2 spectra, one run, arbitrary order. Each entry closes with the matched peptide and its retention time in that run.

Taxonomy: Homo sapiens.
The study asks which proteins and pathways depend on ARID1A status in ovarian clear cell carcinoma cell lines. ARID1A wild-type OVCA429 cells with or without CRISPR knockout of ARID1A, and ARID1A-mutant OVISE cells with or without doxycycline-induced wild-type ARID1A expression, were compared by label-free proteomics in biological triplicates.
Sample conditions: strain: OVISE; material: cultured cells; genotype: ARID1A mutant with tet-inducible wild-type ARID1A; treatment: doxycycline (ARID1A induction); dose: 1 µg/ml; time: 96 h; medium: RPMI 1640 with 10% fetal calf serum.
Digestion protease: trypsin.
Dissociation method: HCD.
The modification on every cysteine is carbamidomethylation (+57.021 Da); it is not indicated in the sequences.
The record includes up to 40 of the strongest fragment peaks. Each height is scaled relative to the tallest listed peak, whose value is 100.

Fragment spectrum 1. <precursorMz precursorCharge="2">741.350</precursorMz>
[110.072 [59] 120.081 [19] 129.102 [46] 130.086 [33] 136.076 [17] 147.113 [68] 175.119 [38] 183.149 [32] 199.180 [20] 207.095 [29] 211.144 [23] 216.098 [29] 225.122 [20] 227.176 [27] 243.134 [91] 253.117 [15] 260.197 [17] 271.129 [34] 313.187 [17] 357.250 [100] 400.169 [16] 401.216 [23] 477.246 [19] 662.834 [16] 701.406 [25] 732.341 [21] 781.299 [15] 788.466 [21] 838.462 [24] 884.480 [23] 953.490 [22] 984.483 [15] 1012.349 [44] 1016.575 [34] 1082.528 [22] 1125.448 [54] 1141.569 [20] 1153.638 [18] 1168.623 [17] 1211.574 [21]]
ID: [Acetyl]-DLEEDHACIPIK
Posterior probability: 0.99
Matched peaks: y1 at 147.113 | y2 at 260.197 | y3 at 357.250 | y6 at 701.406 | y7 at 838.462 | y8 at 953.490 | y8(2+) at 477.246 | y9 at 1082.528 | y10 at 1211.574 | y11(2+) at 662.834 | b2 at 271.129 | b3 at 400.169 | b6 at 781.299 | b9 at 1125.448 | y1-H2O at 129.102 | y1-NH3 at 130.086 | b2-H2O at 253.117 | a2 at 243.134 | p-H2O(2+) at 732.341 | int(IP-CO) at 183.149 | int(IP) at 211.144 | imm(H) at 110.072
RT: 95.5 min

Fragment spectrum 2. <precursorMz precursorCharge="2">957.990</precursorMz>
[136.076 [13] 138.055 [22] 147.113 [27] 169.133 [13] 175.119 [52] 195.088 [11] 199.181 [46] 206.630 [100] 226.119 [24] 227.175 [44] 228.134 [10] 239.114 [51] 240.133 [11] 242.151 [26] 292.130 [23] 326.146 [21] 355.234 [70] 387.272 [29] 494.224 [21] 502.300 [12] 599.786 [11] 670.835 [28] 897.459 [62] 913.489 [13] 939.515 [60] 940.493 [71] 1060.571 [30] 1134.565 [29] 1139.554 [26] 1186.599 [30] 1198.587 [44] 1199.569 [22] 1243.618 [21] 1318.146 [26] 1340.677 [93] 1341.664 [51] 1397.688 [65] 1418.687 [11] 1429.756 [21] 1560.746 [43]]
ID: IIQYGPGPDETLEQVQK
Posterior probability: 0.99
Matched peaks: y1 at 147.113 | y4 at 502.300 | y10 at 1186.599 | y11 at 1243.618 | y12 at 1340.677 | y12(2+) at 670.835 | y13 at 1397.688 | y14 at 1560.746 | b2 at 227.175 | b3 at 355.234 | a2 at 199.181 | imm(Y) at 136.076
RT: 109.4 min